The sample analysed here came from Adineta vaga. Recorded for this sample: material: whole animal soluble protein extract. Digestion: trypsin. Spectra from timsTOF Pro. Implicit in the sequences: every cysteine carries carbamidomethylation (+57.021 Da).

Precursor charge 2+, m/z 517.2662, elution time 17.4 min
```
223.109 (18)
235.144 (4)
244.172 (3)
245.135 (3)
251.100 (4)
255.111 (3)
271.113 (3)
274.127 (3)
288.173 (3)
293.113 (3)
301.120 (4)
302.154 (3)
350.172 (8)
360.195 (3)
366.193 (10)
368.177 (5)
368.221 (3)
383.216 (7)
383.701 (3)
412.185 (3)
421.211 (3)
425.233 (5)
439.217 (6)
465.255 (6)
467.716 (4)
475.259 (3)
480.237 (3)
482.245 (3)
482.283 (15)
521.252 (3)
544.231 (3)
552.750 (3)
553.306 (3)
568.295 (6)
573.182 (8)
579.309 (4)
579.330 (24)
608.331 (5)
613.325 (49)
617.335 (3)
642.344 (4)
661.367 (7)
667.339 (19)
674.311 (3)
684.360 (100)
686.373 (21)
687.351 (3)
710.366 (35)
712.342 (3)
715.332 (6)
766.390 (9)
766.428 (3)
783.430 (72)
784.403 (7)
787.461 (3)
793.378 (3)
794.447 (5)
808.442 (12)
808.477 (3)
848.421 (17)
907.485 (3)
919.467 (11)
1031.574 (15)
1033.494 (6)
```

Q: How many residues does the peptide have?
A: It has 9 residues.

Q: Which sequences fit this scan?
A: SYVAMVHAR, 99%

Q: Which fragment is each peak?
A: [(684.360, "y6"), (783.430, "y7"), (613.325, "y5"), (667.339, "y6-17"), (223.109, "a2"), (482.283, "y4"), (366.193, "y3-17"), (350.172, "b3"), (383.216, "y3"), (465.255, "y4-17"), (368.177, "internal MVH"), (251.100, "b2"), (302.154, "internal VAM"), (421.211, "b4"), (383.701, "y7-17^2")]

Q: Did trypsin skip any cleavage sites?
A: Zero missed sites.

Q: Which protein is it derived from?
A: Uncharacterized protein (IZO911_LOCUS17235, A0A814G9S9, Adineta steineri), residues 476 to 484 (not unique: other genes encoding it, 4).